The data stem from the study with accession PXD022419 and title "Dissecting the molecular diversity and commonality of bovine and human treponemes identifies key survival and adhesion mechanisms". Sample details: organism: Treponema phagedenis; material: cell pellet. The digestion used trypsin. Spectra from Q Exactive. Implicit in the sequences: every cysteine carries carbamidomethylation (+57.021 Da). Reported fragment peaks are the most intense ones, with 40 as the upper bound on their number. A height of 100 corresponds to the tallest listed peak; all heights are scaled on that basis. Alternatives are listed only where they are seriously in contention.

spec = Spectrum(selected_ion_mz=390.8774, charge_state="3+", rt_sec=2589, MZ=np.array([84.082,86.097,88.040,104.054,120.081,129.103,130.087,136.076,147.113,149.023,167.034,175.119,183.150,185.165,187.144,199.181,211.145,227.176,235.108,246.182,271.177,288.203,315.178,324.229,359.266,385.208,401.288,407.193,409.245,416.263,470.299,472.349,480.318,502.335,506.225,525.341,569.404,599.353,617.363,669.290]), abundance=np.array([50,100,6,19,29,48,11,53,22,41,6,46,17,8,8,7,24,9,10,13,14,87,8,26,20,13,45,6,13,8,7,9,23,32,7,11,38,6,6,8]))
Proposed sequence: YKDFDTILR - 98%
Mods: none; Chemical formula: C54H83N13O16; Monoisotopic mass: 1169.6081 Da; Matched intensity: 56%; Bond coverage: 6 of 8
Peaks accounted for: immonium K-17 = 84.082, immonium L/I = 86.097, immonium D = 88.040, immonium F = 120.081, immonium Y = 136.076, y1 = 175.119, internal-IL-28 = 199.181, internal-IL = 227.176, y2-17 = 271.177, y2 = 288.203, y3 = 401.288, b3 = 407.193, y4 = 502.335, internal-KDFD = 506.225, y5-18 = 599.353, y5 = 617.363, b5 = 669.290
Likely co-fragmented peptide: IKEVMPILVK [z=3] - y1 = 147.113, y2 = 246.182, y3 = 359.266, b4 = 470.299, y4 = 472.349, y5 = 569.404